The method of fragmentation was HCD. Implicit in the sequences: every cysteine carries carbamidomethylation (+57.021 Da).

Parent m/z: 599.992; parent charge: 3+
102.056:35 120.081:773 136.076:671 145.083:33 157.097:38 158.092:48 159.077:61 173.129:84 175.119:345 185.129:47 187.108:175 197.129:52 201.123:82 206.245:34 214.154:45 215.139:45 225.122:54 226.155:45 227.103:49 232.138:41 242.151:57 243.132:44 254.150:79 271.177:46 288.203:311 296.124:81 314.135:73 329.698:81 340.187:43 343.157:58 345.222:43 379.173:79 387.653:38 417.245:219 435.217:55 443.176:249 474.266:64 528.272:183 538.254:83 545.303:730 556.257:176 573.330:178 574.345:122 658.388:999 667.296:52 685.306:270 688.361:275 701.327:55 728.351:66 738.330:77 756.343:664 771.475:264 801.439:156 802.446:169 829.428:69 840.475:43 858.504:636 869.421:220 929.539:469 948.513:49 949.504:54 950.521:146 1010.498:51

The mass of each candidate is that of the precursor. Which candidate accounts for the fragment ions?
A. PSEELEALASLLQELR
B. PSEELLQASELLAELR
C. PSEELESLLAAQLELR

A (PSEELEALASLLQELR).

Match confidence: 99%
Peak identities: 175.119 = y1 +R; 288.203 = y2 +L; 417.245 = y3 +E; 545.303 = y4 +Q; 658.388 = y5 +L; 329.698 = y5++; 771.475 = y6 +L; 858.504 = y7 +S; 929.539 = y8 +A; 314.135 = b3 +PSE; 443.176 = b4 +E; 556.257 = b5 +L; 685.306 = b6 +E; 756.343 = b7 +A; 869.421 = b8 +L; 158.092 = y1-NH3; 271.177 = y2-NH3; 528.272 = y4-NH3; 296.124 = b3-H2O; 538.254 = b5-H2O; 667.296 = b6-H2O; 738.330 = b7-H2O; 157.097 = a2; 159.077 = int AS; 173.129 = int SL-CO; 185.129 = int AL; 201.123 = int SL; 214.154 = int LQ-CO; 215.139 = int EL-CO; 225.122 = int EL-H2O; 242.151 = int LQ; 243.132 = int EL; 102.056 = E immonium